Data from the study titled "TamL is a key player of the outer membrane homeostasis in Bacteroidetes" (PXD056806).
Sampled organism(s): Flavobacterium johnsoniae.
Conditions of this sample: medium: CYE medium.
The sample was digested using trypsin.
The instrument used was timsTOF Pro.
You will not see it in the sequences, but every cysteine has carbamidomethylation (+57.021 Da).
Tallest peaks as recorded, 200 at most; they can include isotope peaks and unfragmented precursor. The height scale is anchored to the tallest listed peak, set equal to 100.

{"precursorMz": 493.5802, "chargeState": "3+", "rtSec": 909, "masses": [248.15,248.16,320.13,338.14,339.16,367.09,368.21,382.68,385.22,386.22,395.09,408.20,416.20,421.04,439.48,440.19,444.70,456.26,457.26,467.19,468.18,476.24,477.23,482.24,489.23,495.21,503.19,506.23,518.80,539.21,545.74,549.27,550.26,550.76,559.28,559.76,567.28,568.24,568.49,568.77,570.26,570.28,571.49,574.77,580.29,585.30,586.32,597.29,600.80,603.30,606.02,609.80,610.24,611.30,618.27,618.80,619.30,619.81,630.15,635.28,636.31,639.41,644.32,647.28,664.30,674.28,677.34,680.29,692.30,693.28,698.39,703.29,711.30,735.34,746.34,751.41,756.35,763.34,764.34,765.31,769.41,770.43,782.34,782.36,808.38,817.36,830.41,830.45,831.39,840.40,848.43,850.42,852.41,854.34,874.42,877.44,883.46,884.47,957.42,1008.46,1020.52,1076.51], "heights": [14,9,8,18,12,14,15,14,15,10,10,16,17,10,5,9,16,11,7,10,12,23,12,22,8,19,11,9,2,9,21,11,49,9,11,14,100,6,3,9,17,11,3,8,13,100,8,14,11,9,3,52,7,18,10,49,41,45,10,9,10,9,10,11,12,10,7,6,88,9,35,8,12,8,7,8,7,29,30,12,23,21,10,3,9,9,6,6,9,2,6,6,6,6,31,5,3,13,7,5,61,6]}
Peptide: ELTDHNALEAHTK
Reliability: 99%
Monoisotopic mass: 1477.7161 Da
Explained intensity: 44%
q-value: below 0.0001
Assignments:
248.16,y2
385.22,y3
456.26,y4
559.28,y10-H2O++
559.76,y10-NH3++
567.28,y5-H2O
585.30,y5
609.80,y11-H2O++
618.80,y11++
619.30,y11++ M+1
619.81,y11++ M+2
692.30,b6-H2O
693.28,b6-NH3
698.39,y6
751.41,y7-H2O
763.34,b7-H2O
769.41,y7
883.46,y8
1020.52,y9
1076.51,b10-H2O